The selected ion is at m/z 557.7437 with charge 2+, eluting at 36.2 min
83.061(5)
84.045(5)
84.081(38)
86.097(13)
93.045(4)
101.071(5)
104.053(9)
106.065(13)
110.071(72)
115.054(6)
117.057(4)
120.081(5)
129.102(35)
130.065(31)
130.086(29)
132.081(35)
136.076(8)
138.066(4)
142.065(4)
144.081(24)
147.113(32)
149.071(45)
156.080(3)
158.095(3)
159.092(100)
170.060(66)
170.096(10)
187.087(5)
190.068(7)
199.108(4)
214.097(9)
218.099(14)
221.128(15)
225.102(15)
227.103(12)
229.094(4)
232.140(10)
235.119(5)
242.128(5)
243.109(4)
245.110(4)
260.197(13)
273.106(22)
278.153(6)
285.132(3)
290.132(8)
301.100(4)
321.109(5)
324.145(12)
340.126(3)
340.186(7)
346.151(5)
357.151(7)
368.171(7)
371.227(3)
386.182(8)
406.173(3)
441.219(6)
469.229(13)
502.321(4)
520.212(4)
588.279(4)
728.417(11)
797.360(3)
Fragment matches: 84.045 Imm-Q-NH3 | 84.081 Imm-K-NH3 | 101.071 Imm-Q | 104.053 Imm-M | 129.102 y1-H2O | 130.086 y1-NH3 | 136.076 Imm-Y | 147.113 y1 | 159.092 Imm-W | 278.153 y2 | 290.132 a2 | 357.151 int. NNQ | 406.173 int. NQY | 441.219 y3 | 520.212 int. NNQY | 797.360 y6
Rank 1: WMNNQYMK
Confidence: 99%
Also possible: none
Calculated monoisotopic mass: 1113.4736 Da | Intensity explained: 34% | Bonds covered: 4 of 7 | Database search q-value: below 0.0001 | Protein match: Glutamate--tRNA ligase (gltX, A0A0B6ADX5) | Protein positions: 323-330 | Order taken from the database: W1-M2, N3-Q5

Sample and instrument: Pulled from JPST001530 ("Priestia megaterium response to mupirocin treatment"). The sample was taken from Priestia megaterium NBRC 15308 = ATCC 14581. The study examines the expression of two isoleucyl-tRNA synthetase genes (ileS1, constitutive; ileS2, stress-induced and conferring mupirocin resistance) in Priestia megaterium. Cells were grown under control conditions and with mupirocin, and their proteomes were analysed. Conditions of this sample: strain: NBRC 15308 (ATCC 14581). Protease used: trypsin. The mass spectrometer was Q Exactive.